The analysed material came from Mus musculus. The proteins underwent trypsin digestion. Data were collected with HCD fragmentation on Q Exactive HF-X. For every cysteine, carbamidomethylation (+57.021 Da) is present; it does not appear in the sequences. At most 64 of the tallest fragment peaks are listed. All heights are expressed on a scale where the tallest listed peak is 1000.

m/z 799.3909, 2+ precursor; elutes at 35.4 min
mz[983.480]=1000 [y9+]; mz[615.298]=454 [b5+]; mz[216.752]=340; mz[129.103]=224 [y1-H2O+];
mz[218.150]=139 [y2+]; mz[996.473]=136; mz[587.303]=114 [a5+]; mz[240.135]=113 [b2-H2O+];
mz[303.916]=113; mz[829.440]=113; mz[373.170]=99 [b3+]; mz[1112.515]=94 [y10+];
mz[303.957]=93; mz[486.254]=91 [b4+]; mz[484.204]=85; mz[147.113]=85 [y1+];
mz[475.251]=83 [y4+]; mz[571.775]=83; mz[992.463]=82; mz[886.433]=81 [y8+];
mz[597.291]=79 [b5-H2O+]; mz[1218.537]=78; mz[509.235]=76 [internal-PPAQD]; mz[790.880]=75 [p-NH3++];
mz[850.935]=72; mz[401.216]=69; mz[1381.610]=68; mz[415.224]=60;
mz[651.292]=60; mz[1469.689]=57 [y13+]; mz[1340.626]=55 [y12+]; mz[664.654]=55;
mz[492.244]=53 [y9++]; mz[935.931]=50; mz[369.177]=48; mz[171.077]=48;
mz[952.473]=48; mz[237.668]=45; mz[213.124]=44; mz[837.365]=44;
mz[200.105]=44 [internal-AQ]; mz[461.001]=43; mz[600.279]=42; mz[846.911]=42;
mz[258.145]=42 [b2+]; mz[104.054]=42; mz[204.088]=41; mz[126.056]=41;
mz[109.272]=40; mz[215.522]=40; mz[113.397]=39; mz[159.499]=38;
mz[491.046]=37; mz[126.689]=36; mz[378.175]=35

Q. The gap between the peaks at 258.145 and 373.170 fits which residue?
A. The two peaks differ by 115.025; this matches aspartate (D), residue mass 115.027.

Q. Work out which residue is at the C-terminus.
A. Lysine, written K.

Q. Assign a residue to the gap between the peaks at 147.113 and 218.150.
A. Peak-to-peak difference 71.037; matches alanine (A), residue mass 71.037.

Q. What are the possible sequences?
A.
1. KEDLEPPAQDQEAK	very high, 99%